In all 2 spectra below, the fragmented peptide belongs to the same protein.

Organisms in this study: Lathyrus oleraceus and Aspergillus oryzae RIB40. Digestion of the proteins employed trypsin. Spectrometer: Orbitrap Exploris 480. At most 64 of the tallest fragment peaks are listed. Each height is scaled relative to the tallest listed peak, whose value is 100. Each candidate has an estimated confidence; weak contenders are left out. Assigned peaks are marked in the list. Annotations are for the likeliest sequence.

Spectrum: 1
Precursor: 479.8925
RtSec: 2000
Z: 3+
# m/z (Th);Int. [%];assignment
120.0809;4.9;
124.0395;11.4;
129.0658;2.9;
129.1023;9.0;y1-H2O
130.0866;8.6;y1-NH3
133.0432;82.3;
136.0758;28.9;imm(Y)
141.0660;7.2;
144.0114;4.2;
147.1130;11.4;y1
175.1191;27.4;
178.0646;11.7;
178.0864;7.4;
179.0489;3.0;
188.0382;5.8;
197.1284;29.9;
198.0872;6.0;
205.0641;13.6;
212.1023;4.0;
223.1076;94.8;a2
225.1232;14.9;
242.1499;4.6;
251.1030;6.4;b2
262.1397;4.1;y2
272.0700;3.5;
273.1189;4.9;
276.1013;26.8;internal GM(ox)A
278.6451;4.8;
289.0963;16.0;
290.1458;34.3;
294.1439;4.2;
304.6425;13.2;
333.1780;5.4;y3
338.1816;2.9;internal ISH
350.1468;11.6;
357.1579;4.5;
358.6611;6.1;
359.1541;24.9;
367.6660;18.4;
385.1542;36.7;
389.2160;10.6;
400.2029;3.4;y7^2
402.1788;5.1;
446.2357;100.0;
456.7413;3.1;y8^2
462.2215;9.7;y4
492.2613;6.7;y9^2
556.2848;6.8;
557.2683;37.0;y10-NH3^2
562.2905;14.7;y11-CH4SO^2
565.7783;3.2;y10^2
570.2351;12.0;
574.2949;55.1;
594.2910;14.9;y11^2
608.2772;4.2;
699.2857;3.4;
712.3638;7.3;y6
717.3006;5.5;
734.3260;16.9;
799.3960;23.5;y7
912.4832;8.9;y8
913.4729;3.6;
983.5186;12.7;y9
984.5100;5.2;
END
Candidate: SYGM(ox)AISHIEADK [99%]

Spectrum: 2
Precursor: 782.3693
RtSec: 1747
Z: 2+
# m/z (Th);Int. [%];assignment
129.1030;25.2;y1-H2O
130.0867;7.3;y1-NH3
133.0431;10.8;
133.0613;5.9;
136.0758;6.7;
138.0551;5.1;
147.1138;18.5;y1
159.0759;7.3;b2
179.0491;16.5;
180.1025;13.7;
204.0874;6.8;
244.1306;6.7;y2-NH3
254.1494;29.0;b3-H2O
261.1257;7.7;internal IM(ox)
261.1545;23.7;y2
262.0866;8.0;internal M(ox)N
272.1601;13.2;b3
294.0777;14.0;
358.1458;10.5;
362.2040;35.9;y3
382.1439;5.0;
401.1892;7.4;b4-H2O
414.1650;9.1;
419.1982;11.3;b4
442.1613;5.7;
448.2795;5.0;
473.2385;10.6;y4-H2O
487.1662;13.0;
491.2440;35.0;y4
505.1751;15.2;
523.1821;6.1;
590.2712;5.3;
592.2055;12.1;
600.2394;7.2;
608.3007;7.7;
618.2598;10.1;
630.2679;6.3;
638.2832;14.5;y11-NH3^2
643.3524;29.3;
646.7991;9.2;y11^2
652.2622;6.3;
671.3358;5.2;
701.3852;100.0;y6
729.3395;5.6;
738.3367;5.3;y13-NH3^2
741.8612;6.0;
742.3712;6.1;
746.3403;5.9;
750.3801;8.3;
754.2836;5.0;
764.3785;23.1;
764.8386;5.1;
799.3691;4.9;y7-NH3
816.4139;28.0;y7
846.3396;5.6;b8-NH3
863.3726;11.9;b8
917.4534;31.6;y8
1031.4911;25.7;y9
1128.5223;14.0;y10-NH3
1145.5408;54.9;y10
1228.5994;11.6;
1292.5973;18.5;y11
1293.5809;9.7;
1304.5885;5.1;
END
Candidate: ASIM(ox)NNTDPIETNK [99%]

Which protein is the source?
glucan endo-1,3-beta-D-glucosidase (AO090003000923, Q2UK76, Aspergillus oryzae).

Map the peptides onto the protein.
ASIMNNTDPIETNK (34-47), SYGMAISHIEADK (79-91).

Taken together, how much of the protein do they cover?
27 of 736 amino acid residues (4%).